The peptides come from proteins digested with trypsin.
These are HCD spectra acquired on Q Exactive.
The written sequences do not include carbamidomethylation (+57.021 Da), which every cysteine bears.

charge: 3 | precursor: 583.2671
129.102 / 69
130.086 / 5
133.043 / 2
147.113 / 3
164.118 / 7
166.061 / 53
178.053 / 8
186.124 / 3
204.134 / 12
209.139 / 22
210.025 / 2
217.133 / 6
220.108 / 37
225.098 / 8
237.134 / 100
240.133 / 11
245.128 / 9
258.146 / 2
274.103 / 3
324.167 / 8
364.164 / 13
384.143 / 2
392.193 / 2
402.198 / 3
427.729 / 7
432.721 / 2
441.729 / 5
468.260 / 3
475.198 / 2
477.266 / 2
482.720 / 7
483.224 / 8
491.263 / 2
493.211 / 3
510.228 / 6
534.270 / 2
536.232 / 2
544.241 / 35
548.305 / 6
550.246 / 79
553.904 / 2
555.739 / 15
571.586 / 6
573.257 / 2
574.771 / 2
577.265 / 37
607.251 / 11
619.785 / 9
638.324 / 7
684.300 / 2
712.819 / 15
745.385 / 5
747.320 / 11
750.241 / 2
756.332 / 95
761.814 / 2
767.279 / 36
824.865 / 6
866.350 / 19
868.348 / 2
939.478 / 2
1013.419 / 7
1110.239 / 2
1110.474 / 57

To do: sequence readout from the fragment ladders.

The precursor sits at m/z 583.2671 with charge 3+, so the neutral mass is 1746.779 Da.

Beginning at water plus a proton (19.018), read the y ions from the C-terminus:
y1 147.113: +128.095 = K
y2 204.134: +57.021 = G
y3 364.164: +160.030 = C(+57.02)
y4 493.211: +129.047 = E
y5 607.251: +114.040 = N
y6 767.279: +160.028 = C(+57.02)
y7 866.350: +99.071 = V
y8 1013.419: +147.069 = F
y9 1110.474: +97.055 = P
Last y ion to whole peptide (MH+): 637.31 = an unresolved gap

The b-ion series, read from the N-terminus, with a start of 1.007 (one proton):
b2 237.134: +236.127 = a gap (could be H + V, in either order)
b3 324.167: +87.033 = S
b ion 510.228: +186.061 = a gap (could be W, or A + D, or E + G, in either order)
b ion 638.324: +128.096 = K

Sequence with mass gaps: [236.127 Da]S[186.061 Da]KPFVCNECGK.

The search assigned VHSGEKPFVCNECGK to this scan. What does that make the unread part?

236.127: VH, 236.127 by calculation
186.061: GE, 186.064 by calculation
The whole peptide comes to 1746.782 Da, against 1746.779 measured.

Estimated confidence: 99%
Matched peaks: 129.102 -> y1-18 | 130.086 -> y1-17 | 133.043 -> Imm-C(cam) | 147.113 -> y1 | 186.124 -> y2-18 | 204.134 -> y2 | 209.139 -> a2 | 217.133 -> PF-28 internal | 225.098 -> HS internal | 237.134 -> b2 | 240.133 -> EK-18 internal | 245.128 -> PF internal | 258.146 -> EK internal | 274.103 -> SGE internal | 324.167 -> b3 | 364.164 -> y3 | 384.143 -> y6^2+ | 402.198 -> SGEK internal | 432.721 -> b8-18^2+ | 441.729 -> b8^2+ | 475.198 -> y4-18 | 491.263 -> b9^2+ | 493.211 -> y4 | 510.228 -> b5 | 550.246 -> y14^3+ | 555.739 -> y9^2+ | 577.265 -> precursor-18^3+ | 607.251 -> y5 | 619.785 -> y10^2+ | 638.324 -> b6 | 684.300 -> y11^2+ | 712.819 -> y12^2+ | 747.320 -> y13-18^2+ | 756.332 -> y13^2+ | 767.279 -> y6 | 824.865 -> y14^2+ | 866.350 -> y7 | 1013.419 -> y8 | 1110.474 -> y9